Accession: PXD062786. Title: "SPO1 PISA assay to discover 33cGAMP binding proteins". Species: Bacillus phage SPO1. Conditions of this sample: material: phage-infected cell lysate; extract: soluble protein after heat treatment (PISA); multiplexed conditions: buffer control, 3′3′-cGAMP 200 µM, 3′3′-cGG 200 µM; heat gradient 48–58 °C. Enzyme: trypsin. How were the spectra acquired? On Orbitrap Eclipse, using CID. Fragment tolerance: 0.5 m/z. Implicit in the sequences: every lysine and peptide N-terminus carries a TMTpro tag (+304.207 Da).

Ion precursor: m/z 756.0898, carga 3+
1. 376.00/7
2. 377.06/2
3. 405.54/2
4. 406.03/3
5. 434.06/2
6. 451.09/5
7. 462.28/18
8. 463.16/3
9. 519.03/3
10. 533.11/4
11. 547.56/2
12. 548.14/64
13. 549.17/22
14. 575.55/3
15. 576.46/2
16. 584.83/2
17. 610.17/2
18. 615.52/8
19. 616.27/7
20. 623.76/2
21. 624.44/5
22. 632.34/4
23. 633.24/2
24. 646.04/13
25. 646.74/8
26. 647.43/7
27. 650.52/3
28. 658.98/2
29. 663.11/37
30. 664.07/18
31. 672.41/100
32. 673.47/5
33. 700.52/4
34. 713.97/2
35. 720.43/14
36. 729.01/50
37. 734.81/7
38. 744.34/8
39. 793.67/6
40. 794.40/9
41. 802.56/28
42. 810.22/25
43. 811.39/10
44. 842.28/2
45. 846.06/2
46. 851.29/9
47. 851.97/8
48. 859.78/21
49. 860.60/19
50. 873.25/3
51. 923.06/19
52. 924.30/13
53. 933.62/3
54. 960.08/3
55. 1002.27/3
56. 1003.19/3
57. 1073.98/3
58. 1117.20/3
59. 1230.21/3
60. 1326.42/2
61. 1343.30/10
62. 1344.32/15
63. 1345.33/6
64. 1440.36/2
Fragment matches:
m/z 451.09: y1
m/z 548.14: y2
m/z 663.11: y3
m/z 810.22: y4
m/z 405.54: y4++
m/z 923.06: y5
m/z 462.28: y5++
m/z 575.55: y7++
m/z 434.06: b1
m/z 533.11: b2
m/z 873.25: b5
m/z 1002.27: b6
m/z 1343.30: b9
m/z 672.41: b9++
m/z 729.01: b10++
m/z 802.56: b11++
m/z 859.78: b12++
m/z 406.03: a1
m/z 646.04: b3 or y3-NH3
m/z 851.29: b12-H2O++ or b12-NH3++
m/z 549.17: y2 isotope
m/z 664.07: y3 isotope
m/z 811.39: y4 isotope
Suggested sequence: EVILNENNILM[Oxidation]DPK 99%
Calculated monoisotopic mass: 2265.2536 Da; Precursor mass error: -2.6 ppm; Share of listed intensity explained: 69%; Backbone bonds with an ion: 10 of 13; Neutral mass: 2265.248 Da; Order taken from the database: I3-N5, N8-I9